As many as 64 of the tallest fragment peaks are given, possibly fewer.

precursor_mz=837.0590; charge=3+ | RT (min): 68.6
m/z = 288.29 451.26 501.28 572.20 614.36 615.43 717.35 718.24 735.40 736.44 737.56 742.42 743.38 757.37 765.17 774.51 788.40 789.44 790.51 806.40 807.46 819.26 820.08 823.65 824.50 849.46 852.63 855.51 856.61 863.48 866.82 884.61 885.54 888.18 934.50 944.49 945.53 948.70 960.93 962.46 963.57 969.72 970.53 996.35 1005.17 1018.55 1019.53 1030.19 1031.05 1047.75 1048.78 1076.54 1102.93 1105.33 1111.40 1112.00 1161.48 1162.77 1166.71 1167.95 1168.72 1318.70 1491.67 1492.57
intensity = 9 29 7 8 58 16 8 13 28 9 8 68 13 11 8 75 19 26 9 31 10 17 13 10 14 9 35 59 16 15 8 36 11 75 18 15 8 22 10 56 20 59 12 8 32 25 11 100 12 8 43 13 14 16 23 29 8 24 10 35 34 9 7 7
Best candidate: NADLSAYAGVNDGDQYLQYYIR 99%
Elemental formula: C111H161N29O38 | Theoretical neutral mass: 2508.1557 Da | Measured neutral mass: 2508.155 Da
Fragment assignments: 288.29 [y2] | 451.26 [y3] | 614.36 [y4] | 742.42 [y5] | 855.51 [y6] | 1018.55 [y7] | 1318.70 [y10] | 774.51 [y12++] | 852.63 [y14++] | 888.18 [y15++] | 969.72 [y16++] | 1005.17 [y17++] | 1048.78 [y18++] | 1105.33 [y19++] | 1162.77 [y20++] | 501.28 [b5] | 572.20 [b6] | 735.40 [b7] | 806.40 [b8] | 863.48 [b9] | 962.46 [b10] | 1076.54 [b11] | 1491.67 [b15] | 884.61 [b17++] | 948.70 [b18++] | 1030.19 [b19++] | 1111.40 [b20++] | 1167.95 [b21++] | 718.24 [b7-NH3] | 788.40 [b8-H2O] | 789.44 [b8-NH3] | 944.49 [b10-H2O] | 934.50 [a10] | 717.35 [y11++ or b7-H2O] | 615.43 [y4 isotope] | 736.44 [b7 isotope] | 743.38 [y5 isotope] | 790.51 [b8-NH3 isotope] | 807.46 [b8 isotope] | 856.61 [y6 isotope] | 945.53 [b10-H2O isotope] | 963.57 [b10 isotope] | 1019.53 [y7 isotope] | 1492.57 [b15 isotope]

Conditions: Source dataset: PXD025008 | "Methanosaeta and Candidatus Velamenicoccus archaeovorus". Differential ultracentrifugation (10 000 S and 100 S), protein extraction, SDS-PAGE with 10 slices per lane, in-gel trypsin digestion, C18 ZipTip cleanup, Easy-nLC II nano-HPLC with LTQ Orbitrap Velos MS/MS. The sample: run type: fraction series; organism: Methanosaeta and Candidatus Velamenicoccus archaeovorus (enrichment culture); material: cells; medium: methanogenic medium with limonene as carbon source; extract: 10 000 S pellet (10kS cells); fraction: gel slice 01. Enzymatic digestion was performed using trypsin. Acquisition: CID on LTQ Orbitrap Velos. MS2 resolution: low (0.5 m/z tolerance).